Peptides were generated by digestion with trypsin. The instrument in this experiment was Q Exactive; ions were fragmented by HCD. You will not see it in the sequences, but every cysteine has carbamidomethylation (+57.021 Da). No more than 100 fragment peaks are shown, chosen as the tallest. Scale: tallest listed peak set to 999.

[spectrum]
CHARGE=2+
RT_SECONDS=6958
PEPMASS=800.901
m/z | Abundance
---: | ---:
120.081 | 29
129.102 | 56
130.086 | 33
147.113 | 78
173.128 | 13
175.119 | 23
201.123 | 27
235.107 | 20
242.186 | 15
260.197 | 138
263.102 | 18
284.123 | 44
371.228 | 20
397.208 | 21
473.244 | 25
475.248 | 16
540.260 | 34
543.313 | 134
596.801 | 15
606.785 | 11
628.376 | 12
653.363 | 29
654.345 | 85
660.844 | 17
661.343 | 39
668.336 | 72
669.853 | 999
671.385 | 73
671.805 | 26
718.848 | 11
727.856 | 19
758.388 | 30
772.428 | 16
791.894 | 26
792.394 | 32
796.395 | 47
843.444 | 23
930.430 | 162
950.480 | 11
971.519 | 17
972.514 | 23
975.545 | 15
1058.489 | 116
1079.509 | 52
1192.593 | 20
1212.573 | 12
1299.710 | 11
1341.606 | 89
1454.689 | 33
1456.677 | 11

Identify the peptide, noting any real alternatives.
FDPLREGDQPGELK [99%]

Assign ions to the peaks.
669.853 = y12++; 930.430 = b8; 260.197 = y2; 543.313 = y5; 1058.489 = b9; 1341.606 = b12; 654.345 = y6-NH3; 147.113 = y1; 668.336 = PLREGD internal; 129.102 = y1-H2O; 284.123 = PGE internal; 661.343 = y12-NH3++; 130.086 = y1-NH3; 1454.689 = b13; 792.394 = precursor-NH3++; 758.388 = b6; 653.363 = y6-H2O; 120.081 = imm(F); 791.894 = precursor-H2O++; 473.244 = b4; 397.208 = PGEL internal; 235.107 = a2; 371.228 = y3-H2O; 263.102 = b2; 660.844 = y12-H2O++; 242.186 = y2-H2O; 1212.573 = b11; 606.785 = b11++; 718.848 = b13-H2O++

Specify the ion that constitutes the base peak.
The signal at m/z 669.853 corresponds to y12++, namely the last 12 residues (PLREGDQPGELK), charge 2+.

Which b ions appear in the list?
b2, b4, b6, b8, b9, b11, b12 and b13.

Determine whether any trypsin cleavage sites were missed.
1 skipped, after R5.

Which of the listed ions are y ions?
y1, y2, y5 and y12.